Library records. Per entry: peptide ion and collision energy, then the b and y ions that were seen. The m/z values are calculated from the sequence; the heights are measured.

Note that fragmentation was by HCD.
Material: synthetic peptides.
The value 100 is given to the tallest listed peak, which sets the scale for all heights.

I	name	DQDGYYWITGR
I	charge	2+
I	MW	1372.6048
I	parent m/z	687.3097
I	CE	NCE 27
m/z (Th)	relative abundance	annotation
175.119	8	y1
232.140	20	y2
244.093	60	b2
333.188	53	y3
359.120	19	b3
398.211	1	y6^2
416.141	14	b4
446.272	44	y4
579.205	9	b5
632.352	77	y5
742.268	6	b6
795.415	100	y6
928.347	4	b7
958.478	24	y7
1015.500	56	y8
1041.431	3	b8
1130.526	97	y9
$$$$

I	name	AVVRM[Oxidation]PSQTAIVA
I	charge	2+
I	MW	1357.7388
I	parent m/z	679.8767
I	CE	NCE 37
m/z (Th)	relative abundance	annotation
171.113	78	b2
189.123	69	y2
270.181	9	b3
379.205	12	b7^2
426.282	26	b4
443.234	23	b8^2
493.758	53	b9^2
529.277	20	b10^2
573.318	55	b5
757.403	36	b7
885.461	24	b8
986.509	14	b9
1057.546	100	b10
1170.630	23	b11
$$$$

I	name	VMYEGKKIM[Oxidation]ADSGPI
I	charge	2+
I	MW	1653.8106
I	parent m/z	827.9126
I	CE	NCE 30
m/z (Th)	relative abundance	annotation
229.155	100	y2
231.116	31	b2
286.176	15	y3
373.208	8	y4
641.812	7	b11^2
708.339	8	b6
712.858	15	y13^2
778.378	11	y14^2
819.392	12	y8
836.433	9	b7
947.487	11	y9
949.518	8	b8
1096.553	10	b9
1132.603	14	y11
1282.617	9	b11
1424.709	10	y13
1426.671	12	b13
$$$$

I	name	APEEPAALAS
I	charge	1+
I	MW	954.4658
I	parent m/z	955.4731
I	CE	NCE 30
m/z (Th)	relative abundance	annotation
169.097	34	b2
298.140	27	b3
361.208	6	y4
427.182	87	b4
524.235	36	b5
529.298	100	y6
595.272	69	b6
658.341	6	y7
666.309	74	b7
779.393	71	b8
850.430	32	b9
$$$$

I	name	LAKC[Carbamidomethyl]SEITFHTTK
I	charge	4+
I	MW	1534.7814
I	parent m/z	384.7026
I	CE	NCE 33
m/z (Th)	relative abundance	annotation
147.113	56	y1
185.128	14	b2
243.637	20	y4^2
248.160	22	y2
317.171	8	y5^2
326.175	4	y8^3
349.208	76	y3
367.695	18	y6^2
424.237	16	y7^2
451.227	7	y11^3
473.254	5	b4
486.267	100	y4
612.290	6	y10^2
633.336	77	y5
689.329	19	b6
734.383	100	y6
847.467	30	y7
976.510	17	y8
1063.542	8	y9
$$$$

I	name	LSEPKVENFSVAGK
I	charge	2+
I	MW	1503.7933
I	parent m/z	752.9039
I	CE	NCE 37
m/z (Th)	relative abundance	annotation
147.113	41	y1
201.123	23	b2
204.134	96	y2
275.171	100	y3
374.240	19	y4
461.272	21	y5
539.798	16	y10^2
555.314	2	b5
588.325	40	y11^2
608.340	11	y6
654.382	9	b6
722.383	20	y7
783.425	8	b7
851.426	34	y8
897.468	19	b8
950.494	41	y9
1078.589	15	y10
1131.568	3	b10
1175.642	25	y11
$$$$

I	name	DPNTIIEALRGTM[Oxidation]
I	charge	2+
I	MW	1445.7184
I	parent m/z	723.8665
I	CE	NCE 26
m/z (Th)	relative abundance	annotation
166.053	11	y1
213.087	6	b2
267.101	2	y2
324.122	9	y3
327.130	8	b3
428.178	46	b4
480.223	16	y4
541.262	32	b5
562.309	1	b10^2
593.308	13	y5
617.827	1	y11^2
641.344	2	b12^2
654.346	19	b6
664.345	22	y6
666.353	9	y12^2
783.388	7	b7
793.387	45	y7
854.425	6	b8
906.471	100	y8
967.509	4	b9
1019.555	31	y9
1120.603	11	y10
1123.611	7	b10
1234.646	3	y11
1281.680	3	b12
$$$$

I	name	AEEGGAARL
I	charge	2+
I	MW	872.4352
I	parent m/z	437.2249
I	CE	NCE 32
m/z (Th)	relative abundance	annotation
132.102	2	y1
201.087	52	b2
215.642	3	y4^2
244.153	3	y5^2
272.664	4	y6^2
288.203	7	y2
330.130	2	b3
359.240	27	y3
401.706	6	y8^2
430.277	12	y4
487.299	21	y5
544.320	91	y6
673.363	100	y7
802.405	5	y8
$$$$

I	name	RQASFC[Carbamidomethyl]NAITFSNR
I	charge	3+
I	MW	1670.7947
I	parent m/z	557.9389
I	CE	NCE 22
m/z (Th)	relative abundance	annotation
175.119	2	y1
289.162	2	y2
312.659	7	y5^2
356.204	2	b3
369.201	5	y6^2
375.671	3	b6^2
376.194	10	y3
432.693	18	b7^2
443.236	3	b4
468.211	72	b8^2
523.262	25	y4
524.753	9	b9^2
541.756	1	y9^2
575.277	12	b10^2
590.305	9	b5
624.310	100	y5
737.394	34	y6
750.335	6	b6
808.431	5	y7
864.378	8	b7
922.474	4	y8
935.415	28	b8
1048.499	3	b9
$$$$